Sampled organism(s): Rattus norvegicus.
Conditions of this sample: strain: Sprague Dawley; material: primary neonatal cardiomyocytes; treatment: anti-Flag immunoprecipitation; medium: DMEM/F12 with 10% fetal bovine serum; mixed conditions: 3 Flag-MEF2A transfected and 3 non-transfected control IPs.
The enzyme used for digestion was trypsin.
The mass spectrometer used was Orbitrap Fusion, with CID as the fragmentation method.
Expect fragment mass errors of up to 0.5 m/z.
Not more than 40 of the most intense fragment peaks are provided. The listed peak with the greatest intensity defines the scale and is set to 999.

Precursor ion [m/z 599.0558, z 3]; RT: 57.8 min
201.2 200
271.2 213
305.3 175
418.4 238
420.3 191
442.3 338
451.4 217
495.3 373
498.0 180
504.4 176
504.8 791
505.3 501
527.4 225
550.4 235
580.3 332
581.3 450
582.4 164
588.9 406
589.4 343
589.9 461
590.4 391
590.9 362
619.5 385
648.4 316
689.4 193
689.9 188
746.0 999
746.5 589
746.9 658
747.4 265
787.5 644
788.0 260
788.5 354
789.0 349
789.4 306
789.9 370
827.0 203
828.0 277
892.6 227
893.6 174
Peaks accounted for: b1 = 418.4, y1 = 451.4, y2-18 = 504.4, b4(2+) = 504.8, b2 = 505.3, b6(2+) = 588.9, y3 = 619.5, y8(2+) = 689.4, y5 = 787.5
Possible peptides:
1. (itraq8)-LSAK(itraq8)PAPAK(itraq8), probability 0.95
Elemental formula: C61[13C]21H143N20[15N]3O20
Calculated mass: 1794.1495 Da
Mass error: -2.2 ppm
Matched intensity: 26%
Backbone bonds with an ion: 5 of 8
Measured neutral mass: 1794.146 Da
Order taken from the database: A3-K4, P5-A6, P7-A8